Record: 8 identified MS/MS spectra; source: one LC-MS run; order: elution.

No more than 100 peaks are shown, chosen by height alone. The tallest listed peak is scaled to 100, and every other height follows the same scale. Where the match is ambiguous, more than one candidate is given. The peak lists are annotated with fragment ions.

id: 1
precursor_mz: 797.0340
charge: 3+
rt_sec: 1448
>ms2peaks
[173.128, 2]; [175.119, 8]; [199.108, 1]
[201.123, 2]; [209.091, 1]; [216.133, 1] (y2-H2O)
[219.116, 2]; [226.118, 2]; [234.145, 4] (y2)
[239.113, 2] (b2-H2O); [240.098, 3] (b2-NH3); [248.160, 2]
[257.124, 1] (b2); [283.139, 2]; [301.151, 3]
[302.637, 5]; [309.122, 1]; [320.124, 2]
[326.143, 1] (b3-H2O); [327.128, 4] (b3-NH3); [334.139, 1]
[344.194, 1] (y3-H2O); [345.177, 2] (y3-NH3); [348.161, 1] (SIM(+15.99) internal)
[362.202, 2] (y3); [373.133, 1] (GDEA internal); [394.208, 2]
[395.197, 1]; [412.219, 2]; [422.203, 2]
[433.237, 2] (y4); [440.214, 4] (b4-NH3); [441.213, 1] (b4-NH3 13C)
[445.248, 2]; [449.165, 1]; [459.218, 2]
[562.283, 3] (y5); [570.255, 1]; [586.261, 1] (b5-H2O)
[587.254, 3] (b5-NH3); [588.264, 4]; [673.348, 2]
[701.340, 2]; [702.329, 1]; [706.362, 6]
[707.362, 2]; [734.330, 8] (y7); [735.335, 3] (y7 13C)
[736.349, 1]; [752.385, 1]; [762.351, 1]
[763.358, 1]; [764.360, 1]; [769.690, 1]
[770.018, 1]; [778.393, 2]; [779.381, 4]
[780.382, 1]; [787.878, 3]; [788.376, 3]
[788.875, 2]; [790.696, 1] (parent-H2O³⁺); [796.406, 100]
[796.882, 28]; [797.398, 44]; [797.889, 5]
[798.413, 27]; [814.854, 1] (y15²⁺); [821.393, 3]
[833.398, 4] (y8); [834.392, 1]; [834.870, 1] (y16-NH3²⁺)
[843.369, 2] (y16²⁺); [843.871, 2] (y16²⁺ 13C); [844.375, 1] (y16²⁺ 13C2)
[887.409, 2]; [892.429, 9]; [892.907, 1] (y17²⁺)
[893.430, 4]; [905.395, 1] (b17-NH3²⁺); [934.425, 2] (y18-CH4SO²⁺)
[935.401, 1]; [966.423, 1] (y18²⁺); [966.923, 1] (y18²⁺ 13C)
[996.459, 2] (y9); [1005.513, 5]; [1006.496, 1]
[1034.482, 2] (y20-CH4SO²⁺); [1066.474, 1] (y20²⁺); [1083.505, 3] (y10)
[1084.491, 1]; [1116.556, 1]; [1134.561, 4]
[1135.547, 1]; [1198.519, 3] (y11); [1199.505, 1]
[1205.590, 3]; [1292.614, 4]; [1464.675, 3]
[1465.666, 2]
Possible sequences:
- QQSIM(+15.99)VGMGNKDSYVGDEAQSK picked at isotope +1, 99%
From protein: Actin cytoplasmic A3 (EmuJ_000407200, A0A068XX95)
Protein's organism: Echinococcus multilocularis
Neutral mass: 2388.080 Da (M+1 peak)

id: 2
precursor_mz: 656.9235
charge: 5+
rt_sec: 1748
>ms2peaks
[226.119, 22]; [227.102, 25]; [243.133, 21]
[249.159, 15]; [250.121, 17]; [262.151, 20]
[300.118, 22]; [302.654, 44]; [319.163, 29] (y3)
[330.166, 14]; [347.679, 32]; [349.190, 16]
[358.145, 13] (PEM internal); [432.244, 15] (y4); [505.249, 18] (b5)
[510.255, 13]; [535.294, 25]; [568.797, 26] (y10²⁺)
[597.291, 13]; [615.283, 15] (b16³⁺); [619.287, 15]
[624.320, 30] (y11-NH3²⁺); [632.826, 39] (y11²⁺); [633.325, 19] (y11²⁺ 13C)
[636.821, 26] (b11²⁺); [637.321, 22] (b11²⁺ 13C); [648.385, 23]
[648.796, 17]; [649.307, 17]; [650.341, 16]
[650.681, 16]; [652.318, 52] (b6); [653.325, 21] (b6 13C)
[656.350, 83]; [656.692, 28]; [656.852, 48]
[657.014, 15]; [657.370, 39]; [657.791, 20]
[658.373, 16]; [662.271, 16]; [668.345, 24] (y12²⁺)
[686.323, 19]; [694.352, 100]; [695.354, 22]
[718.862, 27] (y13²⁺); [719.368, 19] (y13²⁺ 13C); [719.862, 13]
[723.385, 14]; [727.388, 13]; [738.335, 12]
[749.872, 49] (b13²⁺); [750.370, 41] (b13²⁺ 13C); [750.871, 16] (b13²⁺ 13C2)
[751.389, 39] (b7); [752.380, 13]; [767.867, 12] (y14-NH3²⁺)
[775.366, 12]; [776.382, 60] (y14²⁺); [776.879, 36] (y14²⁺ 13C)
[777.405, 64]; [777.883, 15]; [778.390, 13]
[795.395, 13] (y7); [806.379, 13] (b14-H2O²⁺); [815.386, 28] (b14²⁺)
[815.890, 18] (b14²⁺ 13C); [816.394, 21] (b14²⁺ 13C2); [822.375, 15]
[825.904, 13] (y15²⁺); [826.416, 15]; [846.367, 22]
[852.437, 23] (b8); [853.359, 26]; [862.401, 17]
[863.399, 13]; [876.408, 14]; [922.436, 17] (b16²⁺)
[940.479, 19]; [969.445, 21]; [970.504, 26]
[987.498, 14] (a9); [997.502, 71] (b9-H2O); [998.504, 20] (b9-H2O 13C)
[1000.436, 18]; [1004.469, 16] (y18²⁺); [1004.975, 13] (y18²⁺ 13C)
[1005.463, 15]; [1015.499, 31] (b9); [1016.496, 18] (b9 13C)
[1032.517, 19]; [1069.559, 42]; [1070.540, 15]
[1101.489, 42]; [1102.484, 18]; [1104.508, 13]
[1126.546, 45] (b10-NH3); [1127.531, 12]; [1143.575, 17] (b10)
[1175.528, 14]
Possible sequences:
- SRGFGFVTYKEPEMVDTAQANRPHEIDGK picked at isotope +1, 99%
From protein: Heterolocus tagous nuclear ribonucleoprotein A2 (EmuJ_000762600, A0A068YCY1)
Protein's organism: Echinococcus multilocularis
Neutral mass: 3279.581 Da (M+1 peak)

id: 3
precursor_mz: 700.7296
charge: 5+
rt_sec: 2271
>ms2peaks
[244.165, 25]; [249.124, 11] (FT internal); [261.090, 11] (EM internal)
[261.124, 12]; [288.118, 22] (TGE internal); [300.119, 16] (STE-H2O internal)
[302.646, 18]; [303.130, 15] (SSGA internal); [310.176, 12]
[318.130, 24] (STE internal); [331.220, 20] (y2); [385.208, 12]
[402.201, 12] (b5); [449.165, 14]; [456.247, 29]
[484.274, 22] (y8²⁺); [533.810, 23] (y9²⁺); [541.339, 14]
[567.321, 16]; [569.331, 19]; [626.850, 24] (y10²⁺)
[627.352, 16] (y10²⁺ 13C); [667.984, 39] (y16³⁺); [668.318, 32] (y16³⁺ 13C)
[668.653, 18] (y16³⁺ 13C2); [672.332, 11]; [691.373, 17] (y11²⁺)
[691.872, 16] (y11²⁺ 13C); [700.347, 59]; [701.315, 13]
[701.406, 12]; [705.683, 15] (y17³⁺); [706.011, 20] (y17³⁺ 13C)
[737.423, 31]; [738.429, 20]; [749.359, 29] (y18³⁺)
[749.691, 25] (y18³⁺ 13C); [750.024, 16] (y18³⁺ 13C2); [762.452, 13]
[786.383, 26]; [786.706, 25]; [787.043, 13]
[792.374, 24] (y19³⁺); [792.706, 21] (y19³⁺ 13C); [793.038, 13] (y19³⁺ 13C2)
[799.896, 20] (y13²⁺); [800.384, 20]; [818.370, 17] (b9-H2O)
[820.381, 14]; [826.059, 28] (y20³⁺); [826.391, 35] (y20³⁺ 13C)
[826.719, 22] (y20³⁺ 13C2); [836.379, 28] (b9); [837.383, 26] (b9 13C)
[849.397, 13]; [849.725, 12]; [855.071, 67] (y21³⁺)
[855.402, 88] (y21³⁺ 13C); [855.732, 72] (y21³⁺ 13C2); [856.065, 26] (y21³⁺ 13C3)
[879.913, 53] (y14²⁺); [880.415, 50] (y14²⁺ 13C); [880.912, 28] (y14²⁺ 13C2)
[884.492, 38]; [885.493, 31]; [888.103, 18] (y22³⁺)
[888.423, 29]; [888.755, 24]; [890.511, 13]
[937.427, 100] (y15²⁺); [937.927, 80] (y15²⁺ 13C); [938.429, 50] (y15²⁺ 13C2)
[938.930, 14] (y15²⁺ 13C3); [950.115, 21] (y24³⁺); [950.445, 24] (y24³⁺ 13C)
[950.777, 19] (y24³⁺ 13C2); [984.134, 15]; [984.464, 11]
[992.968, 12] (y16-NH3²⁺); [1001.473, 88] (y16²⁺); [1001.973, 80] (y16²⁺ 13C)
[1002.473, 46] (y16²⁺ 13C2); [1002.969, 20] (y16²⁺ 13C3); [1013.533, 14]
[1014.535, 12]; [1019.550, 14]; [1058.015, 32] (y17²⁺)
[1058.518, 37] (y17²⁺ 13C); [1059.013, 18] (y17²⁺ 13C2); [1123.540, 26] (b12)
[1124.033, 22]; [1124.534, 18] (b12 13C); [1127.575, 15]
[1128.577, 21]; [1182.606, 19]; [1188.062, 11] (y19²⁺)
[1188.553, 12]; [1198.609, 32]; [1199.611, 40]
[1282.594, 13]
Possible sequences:
- VSSGAFTGEVSTEMIKDC(+57.02)GC(+57.02)EWVILGHSERR picked at isotope +2, 99%
From protein: Triosephosphate isomerase (EmuJ_000416400, A0A068XX27)
Protein's organism: Echinococcus multilocularis
Neutral mass: 3498.612 Da (M+2 peak)

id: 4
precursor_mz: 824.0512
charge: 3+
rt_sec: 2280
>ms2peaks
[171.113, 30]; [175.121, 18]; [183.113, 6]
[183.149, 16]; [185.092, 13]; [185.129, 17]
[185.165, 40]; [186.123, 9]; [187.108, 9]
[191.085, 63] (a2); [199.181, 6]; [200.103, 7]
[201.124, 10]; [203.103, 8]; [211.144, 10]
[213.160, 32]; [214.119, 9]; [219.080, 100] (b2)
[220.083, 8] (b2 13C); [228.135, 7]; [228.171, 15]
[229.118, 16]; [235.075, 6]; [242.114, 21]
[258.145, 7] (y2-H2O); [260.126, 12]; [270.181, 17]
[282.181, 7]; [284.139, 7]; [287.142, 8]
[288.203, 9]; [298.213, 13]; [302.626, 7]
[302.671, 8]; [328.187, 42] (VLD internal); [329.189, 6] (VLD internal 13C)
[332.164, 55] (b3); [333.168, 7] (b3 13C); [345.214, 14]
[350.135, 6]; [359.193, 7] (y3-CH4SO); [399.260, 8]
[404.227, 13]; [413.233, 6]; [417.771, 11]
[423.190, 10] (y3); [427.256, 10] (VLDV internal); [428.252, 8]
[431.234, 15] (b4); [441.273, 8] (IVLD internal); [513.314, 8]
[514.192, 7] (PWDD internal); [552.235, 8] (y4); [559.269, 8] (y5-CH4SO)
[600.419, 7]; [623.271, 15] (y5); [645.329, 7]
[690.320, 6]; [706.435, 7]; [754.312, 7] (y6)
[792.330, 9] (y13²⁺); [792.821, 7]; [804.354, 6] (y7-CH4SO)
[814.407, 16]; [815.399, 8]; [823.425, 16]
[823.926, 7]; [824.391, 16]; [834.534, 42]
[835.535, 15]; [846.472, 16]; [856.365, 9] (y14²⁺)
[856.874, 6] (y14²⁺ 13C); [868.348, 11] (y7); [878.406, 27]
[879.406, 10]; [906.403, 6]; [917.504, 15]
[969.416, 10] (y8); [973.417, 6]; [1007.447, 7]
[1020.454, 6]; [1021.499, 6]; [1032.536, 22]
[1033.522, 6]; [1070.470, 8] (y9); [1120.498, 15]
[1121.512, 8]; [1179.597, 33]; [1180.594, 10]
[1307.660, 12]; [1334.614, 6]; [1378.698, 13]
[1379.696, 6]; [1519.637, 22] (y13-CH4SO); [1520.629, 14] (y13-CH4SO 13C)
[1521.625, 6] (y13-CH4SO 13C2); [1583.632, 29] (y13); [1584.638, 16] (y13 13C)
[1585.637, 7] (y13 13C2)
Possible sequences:
- SMIVLDVKPWDDTTNMAEM(+15.99)EK picked at isotope +1, 99%
From protein: Elongation factor 1 delta (EmuJ_000517100, A0A068Y6R4)
Protein's organism: Echinococcus multilocularis
Neutral mass: 2469.132 Da (M+1 peak)

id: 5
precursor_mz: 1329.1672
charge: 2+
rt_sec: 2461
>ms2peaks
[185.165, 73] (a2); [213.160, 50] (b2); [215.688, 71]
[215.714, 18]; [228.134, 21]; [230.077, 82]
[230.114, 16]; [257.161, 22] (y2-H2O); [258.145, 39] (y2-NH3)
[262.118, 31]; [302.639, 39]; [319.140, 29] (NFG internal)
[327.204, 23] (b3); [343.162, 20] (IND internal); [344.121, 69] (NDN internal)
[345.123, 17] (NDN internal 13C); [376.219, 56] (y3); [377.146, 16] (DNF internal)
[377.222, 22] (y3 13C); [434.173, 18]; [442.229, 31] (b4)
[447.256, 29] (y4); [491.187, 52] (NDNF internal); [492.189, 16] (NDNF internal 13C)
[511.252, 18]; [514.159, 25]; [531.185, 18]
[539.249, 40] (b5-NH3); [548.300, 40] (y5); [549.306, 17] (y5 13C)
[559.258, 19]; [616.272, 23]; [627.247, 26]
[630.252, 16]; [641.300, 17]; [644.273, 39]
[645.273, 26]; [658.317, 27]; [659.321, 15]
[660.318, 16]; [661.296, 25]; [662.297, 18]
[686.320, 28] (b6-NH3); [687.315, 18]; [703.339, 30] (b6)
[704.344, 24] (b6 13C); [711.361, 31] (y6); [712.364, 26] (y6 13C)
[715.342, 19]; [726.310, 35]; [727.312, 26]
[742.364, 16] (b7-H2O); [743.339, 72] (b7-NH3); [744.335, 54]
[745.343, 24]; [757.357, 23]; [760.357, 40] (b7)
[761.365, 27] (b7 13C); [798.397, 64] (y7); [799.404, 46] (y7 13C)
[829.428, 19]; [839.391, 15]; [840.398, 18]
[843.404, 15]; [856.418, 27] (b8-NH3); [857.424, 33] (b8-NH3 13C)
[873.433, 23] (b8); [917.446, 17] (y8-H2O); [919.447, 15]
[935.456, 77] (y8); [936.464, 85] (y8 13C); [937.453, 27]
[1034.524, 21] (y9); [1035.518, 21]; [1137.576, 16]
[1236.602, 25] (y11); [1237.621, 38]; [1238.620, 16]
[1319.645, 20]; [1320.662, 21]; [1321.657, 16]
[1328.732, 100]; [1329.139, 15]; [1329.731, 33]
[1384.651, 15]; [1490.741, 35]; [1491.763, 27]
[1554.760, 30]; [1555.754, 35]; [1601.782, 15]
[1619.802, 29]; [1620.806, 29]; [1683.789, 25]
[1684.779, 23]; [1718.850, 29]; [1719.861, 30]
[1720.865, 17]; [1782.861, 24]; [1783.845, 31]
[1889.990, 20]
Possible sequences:
- VINDNFGIVEGLM(+15.99)TTVHSYTATQK picked at isotope +3, 99%
Neutral mass: 2656.320 Da (M+3 peak)

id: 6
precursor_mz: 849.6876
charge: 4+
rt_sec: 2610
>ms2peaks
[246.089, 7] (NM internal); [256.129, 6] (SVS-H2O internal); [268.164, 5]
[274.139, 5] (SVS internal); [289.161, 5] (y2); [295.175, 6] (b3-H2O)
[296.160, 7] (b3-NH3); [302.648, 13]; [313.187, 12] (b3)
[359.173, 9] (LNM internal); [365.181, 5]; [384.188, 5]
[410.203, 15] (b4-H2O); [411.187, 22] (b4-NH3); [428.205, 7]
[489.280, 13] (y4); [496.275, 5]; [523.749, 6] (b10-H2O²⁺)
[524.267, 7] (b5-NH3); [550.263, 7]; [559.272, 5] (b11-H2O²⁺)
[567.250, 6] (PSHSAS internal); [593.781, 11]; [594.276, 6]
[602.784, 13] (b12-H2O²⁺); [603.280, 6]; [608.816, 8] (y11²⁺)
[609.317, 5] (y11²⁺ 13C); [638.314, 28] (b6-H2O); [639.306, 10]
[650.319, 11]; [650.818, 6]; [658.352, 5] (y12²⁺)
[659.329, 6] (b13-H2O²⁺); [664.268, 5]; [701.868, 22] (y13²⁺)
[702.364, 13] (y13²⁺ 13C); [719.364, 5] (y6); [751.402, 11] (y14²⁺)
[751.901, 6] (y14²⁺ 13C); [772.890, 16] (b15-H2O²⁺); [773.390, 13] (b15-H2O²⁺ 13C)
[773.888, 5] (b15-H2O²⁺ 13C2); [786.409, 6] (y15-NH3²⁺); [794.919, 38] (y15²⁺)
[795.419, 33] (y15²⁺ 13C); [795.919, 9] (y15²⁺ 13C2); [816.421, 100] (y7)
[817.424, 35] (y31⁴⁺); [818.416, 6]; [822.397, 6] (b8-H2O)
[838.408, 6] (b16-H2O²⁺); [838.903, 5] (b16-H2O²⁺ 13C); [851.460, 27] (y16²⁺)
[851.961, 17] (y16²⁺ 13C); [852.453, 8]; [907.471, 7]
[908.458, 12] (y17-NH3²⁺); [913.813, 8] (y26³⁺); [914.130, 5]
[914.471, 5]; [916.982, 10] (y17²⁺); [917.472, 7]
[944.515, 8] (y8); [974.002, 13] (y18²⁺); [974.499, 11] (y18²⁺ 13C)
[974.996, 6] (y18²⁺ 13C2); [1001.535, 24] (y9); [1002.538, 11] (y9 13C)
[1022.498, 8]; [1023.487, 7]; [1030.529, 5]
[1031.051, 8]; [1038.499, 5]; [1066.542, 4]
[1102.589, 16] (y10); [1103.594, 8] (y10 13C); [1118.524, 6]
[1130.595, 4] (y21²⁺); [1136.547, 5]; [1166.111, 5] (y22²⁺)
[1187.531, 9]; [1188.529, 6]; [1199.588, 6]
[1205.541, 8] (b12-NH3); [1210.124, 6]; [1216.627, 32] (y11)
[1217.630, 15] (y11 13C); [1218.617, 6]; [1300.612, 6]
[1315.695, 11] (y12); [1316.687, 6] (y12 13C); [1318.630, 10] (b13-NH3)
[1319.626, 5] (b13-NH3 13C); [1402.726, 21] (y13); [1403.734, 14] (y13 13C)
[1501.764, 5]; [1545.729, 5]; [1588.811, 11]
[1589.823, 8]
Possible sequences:
- QALDIDPSHSASLLNMISVSVNTGKPTESLNR picked at isotope +1, 99%
From protein: Coatomer subunit epsilon (EmuJ_000981700, A0A068YC43)
Protein's organism: Echinococcus multilocularis
Neutral mass: 3394.721 Da (M+1 peak)

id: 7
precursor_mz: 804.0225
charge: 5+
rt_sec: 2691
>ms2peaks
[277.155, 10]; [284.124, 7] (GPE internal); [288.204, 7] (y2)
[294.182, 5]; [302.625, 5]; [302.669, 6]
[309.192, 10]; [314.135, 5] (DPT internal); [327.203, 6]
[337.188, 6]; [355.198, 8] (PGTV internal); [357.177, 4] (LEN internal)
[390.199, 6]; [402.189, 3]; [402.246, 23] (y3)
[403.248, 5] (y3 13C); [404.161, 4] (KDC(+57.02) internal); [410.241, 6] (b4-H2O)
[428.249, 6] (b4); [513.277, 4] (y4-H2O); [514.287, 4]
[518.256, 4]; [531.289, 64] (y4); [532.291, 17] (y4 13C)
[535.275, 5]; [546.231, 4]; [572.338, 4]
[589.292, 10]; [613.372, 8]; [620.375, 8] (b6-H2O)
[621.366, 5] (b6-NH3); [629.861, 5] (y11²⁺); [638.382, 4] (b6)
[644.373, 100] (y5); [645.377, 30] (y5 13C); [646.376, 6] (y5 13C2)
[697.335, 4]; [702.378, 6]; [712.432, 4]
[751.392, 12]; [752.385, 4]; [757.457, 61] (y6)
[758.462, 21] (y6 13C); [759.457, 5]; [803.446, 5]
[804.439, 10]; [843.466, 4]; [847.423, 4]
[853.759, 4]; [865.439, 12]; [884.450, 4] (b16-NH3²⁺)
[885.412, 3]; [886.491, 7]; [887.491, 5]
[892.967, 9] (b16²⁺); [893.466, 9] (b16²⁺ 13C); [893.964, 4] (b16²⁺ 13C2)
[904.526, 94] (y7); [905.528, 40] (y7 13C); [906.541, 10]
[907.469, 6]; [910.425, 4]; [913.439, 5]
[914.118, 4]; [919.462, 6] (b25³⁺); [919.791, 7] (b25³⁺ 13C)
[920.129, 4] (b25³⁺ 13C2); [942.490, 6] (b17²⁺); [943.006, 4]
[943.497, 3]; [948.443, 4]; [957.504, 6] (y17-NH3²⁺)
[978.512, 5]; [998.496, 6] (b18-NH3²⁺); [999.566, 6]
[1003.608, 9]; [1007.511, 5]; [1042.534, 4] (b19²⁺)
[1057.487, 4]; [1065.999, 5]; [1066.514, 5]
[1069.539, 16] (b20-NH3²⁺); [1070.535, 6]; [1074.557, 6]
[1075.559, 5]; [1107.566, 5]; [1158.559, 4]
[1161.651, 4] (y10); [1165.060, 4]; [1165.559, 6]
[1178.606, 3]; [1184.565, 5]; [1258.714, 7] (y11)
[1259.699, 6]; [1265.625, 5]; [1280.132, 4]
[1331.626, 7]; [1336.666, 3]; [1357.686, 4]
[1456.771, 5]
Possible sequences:
- ELGKPITFLKDC(+57.02)VGPEVEAAC(+57.02)KDPTPGTVFLLENLR picked at isotope +2, 99%
From protein: Phosphoglycerate kinase (EmuJ_001043100, A0A068YDR2)
Protein's organism: Echinococcus multilocularis
Neutral mass: 4015.076 Da (M+2 peak)

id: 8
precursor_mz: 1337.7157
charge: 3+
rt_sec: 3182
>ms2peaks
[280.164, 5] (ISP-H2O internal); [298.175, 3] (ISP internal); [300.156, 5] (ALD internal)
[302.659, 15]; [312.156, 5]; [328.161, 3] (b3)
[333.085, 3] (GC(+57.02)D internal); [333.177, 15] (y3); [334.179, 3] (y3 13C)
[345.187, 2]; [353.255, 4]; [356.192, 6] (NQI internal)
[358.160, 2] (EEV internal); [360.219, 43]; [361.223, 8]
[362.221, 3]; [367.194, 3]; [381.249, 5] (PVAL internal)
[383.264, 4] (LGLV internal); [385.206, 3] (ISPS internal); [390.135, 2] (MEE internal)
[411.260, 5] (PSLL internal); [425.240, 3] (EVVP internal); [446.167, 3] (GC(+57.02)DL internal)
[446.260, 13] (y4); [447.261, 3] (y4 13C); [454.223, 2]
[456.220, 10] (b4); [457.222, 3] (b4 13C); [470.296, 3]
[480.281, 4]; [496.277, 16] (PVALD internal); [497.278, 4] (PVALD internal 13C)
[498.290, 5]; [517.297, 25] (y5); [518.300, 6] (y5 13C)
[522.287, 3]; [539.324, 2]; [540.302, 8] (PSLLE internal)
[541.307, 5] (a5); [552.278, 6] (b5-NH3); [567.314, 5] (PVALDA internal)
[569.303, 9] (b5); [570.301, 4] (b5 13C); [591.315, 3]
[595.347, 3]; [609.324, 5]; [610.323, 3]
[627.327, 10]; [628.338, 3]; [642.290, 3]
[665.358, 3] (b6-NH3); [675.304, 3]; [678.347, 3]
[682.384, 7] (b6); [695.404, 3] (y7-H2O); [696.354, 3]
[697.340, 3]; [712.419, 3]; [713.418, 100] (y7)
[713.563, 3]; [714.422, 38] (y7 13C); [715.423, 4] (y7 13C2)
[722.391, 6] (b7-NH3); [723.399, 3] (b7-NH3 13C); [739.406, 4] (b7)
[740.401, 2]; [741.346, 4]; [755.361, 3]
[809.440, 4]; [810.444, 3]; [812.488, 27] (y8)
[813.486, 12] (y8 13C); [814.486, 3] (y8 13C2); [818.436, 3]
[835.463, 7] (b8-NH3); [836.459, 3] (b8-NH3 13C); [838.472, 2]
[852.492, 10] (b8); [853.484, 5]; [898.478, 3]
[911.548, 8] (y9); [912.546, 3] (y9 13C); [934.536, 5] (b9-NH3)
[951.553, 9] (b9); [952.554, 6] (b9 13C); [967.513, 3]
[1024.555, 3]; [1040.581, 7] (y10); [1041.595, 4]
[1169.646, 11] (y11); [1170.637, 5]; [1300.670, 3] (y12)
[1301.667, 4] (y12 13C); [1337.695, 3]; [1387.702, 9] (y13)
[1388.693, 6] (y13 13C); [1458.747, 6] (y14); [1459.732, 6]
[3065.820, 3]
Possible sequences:
- NVNQILGLVGC(+57.02)DLLTISPSLLESLASMEEVVPVALDAK picked at isotope +3, 90%
From protein: Transaldolase (EmuJ_000092800, A0A087VYA8)
Protein's organism: Echinococcus multilocularis
Neutral mass: 4010.125 Da (M+3 peak)

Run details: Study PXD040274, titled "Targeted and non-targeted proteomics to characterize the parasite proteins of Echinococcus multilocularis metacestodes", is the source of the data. Material from Echinococcus multilocularis was analysed. Experimental condition: material: metacestode vesicle tissue; method: nanoLC C18, Q Exactive, data-dependent label-free. Peptides were generated by digestion with trypsin. These are HCD spectra.